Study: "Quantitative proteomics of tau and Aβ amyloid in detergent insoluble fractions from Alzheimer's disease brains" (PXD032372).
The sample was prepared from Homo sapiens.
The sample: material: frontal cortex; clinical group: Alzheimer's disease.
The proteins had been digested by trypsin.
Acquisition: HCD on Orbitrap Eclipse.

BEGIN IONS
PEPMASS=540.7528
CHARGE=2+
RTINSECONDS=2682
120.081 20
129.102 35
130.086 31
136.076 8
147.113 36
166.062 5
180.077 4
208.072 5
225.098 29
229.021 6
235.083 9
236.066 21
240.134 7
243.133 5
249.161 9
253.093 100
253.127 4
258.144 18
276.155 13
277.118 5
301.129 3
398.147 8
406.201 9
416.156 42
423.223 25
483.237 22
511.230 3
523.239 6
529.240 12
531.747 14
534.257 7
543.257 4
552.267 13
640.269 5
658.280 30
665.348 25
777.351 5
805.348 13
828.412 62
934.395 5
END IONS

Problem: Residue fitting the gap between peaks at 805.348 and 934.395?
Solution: Gap 129.047: glutamate (E), residue mass 129.043.

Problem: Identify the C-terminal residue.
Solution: Lysine (K).

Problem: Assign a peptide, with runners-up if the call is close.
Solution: DHYLEFEK
Posterior probability: 99%

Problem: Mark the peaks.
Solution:
* 120.081 = imm F
* 129.102 = y1-H2O
* 130.086 = y1-NH3
* 136.076 = imm Y
* 147.113 = y1
* 225.098 = a2
* 235.083 = b2-H2O
* 243.133 = internal LE
* 253.093 = b2
* 258.144 = y2-H2O
* 276.155 = y2
* 277.118 = internal EF
* 301.129 = internal HY
* 398.147 = b3-H2O
* 406.201 = y3-NH3
* 416.156 = b3
* 423.223 = y3
* 483.237 = y7(2+)
* 511.230 = b4-H2O
* 529.240 = b4
* 531.747 = prec-H2O(2+)
* 534.257 = y4-H2O
* 543.257 = internal HYLE
* 552.267 = y4
* 640.269 = b5-H2O
* 658.280 = b5
* 665.348 = y5
* 777.351 = a6
* 805.348 = b6
* 828.412 = y6
* 934.395 = b7

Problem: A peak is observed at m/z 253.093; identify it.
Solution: m/z 253.093 is b2: the first 2 residues (DH), charge 1+.

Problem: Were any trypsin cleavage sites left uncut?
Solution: No missed cleavages.

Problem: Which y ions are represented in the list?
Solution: y1, y2, y3, y4, y5, y6 and y7.